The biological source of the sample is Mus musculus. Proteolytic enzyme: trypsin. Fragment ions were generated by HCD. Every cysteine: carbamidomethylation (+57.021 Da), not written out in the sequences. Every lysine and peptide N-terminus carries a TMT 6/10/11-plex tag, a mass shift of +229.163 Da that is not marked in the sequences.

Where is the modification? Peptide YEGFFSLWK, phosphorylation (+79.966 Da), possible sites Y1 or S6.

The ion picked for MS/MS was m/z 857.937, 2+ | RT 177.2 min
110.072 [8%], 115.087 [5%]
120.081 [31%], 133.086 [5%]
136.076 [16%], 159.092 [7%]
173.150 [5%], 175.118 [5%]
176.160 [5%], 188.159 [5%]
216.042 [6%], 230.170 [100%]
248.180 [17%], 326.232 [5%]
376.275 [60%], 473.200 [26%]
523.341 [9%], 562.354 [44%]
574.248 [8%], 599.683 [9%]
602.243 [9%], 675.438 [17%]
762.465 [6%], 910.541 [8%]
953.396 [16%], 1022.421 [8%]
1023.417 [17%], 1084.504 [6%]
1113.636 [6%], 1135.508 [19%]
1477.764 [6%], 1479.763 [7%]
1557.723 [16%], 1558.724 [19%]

Y[Phospho]EGFFSLWK, with Y1 as the site. When tested against b1 at 473.200, b2 at 602.243 and b5 at 953.396, the placement at Y1 holds and the placement at S6 does not.

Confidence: very strong
Annotated peaks:
ion	m/z
y1	376.28
y2	562.35
y3	675.44
y4	762.47
y7	1113.64
b1	473.20
b2	602.24
b5	953.40
b6-H2O	1022.42
b7-H2O	1135.51
a2	574.25
immonium F	120.08
immonium Y	136.08
immonium W	159.09
immonium Y(ph)	216.04
tag ion	230.17